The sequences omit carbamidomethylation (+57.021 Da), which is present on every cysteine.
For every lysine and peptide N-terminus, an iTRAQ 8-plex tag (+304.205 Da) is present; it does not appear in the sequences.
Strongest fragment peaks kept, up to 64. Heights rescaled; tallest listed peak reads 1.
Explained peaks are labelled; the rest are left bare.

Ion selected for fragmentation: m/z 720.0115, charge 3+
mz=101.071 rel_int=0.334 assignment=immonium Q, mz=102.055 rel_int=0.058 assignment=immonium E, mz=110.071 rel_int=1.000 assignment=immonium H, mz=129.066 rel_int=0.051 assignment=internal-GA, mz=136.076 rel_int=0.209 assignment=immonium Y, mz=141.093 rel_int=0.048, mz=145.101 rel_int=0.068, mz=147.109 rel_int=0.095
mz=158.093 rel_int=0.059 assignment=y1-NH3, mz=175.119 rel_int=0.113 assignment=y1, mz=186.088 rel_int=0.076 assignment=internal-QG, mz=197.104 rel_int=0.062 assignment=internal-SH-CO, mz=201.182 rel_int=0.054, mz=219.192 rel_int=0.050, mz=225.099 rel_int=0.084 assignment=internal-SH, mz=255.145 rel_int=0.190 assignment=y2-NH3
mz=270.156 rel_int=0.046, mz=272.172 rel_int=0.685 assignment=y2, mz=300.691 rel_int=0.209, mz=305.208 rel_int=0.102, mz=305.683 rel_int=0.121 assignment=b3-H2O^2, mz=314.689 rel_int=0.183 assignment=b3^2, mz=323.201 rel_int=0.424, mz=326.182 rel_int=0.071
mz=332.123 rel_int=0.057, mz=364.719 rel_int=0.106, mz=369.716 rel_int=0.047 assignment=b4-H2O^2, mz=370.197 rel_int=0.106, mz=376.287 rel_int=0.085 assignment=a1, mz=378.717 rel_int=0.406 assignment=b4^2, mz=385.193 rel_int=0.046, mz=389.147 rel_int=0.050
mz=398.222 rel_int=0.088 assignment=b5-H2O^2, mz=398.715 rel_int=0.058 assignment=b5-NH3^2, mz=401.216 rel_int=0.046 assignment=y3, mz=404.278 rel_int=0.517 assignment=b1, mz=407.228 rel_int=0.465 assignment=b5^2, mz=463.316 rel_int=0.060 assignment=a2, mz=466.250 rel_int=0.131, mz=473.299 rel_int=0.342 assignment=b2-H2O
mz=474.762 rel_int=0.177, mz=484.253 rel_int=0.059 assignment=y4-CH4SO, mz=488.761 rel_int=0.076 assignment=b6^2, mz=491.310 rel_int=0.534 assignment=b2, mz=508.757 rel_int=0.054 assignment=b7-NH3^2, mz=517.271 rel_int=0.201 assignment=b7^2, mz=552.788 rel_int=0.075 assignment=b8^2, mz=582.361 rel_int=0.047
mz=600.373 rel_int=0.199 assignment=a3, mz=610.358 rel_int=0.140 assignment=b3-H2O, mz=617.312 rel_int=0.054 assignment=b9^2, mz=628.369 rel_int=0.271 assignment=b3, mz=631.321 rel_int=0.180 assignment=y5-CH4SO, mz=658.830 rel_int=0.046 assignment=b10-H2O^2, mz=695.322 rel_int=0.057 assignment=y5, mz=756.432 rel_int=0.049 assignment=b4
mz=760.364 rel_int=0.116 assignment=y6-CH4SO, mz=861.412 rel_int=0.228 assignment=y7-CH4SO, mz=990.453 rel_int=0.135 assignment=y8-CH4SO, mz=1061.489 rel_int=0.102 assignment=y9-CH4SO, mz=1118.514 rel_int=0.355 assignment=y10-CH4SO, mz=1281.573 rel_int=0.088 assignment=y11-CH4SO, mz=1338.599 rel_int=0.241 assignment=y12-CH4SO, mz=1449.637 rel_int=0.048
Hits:
* VSHQGYGAETEFM(ox)EPR, 99%
PTMs: oxidation on M13
Formula: C86[13C]7H140N25[15N]O31S
Theoretical neutral mass: 2157.0104 Da
Error: +1.1 ppm
Intensity explained: 82%
Bonds covered: 13 of 15
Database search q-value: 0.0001
Order not fixed by the main ion series: T10-E11, F12-M13

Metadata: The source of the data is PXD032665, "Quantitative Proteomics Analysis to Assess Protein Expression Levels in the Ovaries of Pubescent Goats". The analysed material came from Capra hircus. Experimental condition: strain: Anhui white goat; material: ovary; itraq mix: prepubertal and pubertal ovaries. Proteolysis was carried out with trypsin. Spectra were acquired on Q Exactive HF.